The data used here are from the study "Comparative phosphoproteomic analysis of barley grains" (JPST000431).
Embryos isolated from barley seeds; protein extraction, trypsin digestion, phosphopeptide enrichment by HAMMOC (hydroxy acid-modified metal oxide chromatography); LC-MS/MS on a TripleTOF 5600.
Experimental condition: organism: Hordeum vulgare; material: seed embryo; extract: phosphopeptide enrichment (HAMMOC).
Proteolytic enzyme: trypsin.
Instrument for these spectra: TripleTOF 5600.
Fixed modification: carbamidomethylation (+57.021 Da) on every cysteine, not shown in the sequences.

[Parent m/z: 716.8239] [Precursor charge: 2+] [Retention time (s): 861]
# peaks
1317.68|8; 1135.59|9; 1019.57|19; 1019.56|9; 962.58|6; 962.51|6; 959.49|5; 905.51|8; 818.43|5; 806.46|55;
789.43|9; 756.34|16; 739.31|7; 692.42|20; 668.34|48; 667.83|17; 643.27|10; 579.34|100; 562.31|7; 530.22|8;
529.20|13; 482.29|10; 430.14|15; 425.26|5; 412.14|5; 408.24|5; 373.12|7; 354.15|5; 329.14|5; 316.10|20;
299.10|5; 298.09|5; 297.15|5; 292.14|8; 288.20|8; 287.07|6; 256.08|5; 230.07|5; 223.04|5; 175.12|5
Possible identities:
1. S[+79.9663]MDGGVNLPGHLR - confident, 99%
Mods: phosphorylation on S1
Calculated mass: 1431.6330 Da
Precursor mass error: +0.2 ppm
Measured neutral mass: 1431.633 Da
Stretches of unproven order: S1-D3, G4-V6
Assignments: y1+ 175.12, y2+ 288.20, internal-PGH 292.14, b3-H3PO4+ 316.10, internal-DGGV 329.14, b4-H3PO4+ 373.12, y3-NH3+ 408.24, y3+ 425.26, b5-H3PO4+ 430.14, y4+ 482.29, b6-H3PO4+ 529.20, y5-NH3+ 562.31, y5+ 579.34, precursor-H3PO4++ 667.83, y6+ 692.42, b8-H3PO4+ 756.34, y7-NH3+ 789.43, y7+ 806.46, y10+ 1019.57